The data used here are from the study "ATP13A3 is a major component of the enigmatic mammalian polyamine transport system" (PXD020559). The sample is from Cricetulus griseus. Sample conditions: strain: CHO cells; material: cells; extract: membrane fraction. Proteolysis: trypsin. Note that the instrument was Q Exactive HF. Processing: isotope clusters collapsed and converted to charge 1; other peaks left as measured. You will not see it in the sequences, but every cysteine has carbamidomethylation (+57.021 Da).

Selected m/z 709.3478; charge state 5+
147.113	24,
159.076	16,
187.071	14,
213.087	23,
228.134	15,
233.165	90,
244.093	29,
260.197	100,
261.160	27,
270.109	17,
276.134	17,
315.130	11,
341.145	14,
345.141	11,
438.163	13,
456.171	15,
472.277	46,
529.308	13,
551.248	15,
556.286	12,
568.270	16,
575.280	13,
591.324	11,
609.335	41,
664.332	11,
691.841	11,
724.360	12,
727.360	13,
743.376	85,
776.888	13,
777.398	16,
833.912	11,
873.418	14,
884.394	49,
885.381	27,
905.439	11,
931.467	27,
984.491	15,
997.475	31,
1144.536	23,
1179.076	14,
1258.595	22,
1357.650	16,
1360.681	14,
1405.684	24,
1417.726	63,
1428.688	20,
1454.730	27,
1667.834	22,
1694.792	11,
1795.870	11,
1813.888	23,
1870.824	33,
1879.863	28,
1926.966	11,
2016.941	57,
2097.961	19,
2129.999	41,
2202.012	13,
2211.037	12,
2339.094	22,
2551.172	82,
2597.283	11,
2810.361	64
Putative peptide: LFQDAGTPDGALNIIHGQHEAVNFICDHPDIK (prob. 0.99)
PTMs: only the fixed ones
Chemical formula: C156H236N44O49S
Theoretical neutral mass: 3541.7049 Da
Precursor mass error: -0.6 ppm
Protein match: Methylmalonate-semialdehyde/malonate-semialdehyde dehydrogenase [acylating], mitochondrial (Aldh6a1, A0A8C2N1P2)
Organism: Cricetulus griseus
Stretches of unproven order: L1-F2, Q3-A5, G6-T7, P8-L12, N13-I14, G17-Q18, H19-E20, P29-D30
Annotated peaks: 147.113 y1, 260.197 y2, 472.277 y4, 609.335 y5, 724.360 y6, 884.394 y7, 997.475 y8, 1144.536 y9, 1258.595 y10, 1357.650 y11, 1428.688 y12, 1694.792 y14, 1879.863 y16, 2016.941 y17, 2129.999 y18, 1179.076 y20 2+, 2810.361 y25, 1405.684 y25 2+, 261.160 b2, 575.280 b5, 591.324 y5-H2O, 984.491 b19-H2O 2+, 233.165 a2, 159.076 int. GT, 187.071 int. DA, 213.087 int. PD, 228.134 int. LN, 244.093 int. QD, 270.109 int. PDG, 276.134 int. FQ, 315.130 int. QDA, 341.145 int. PDGA, 345.141 int. DAGT, 568.270 int. PDGALN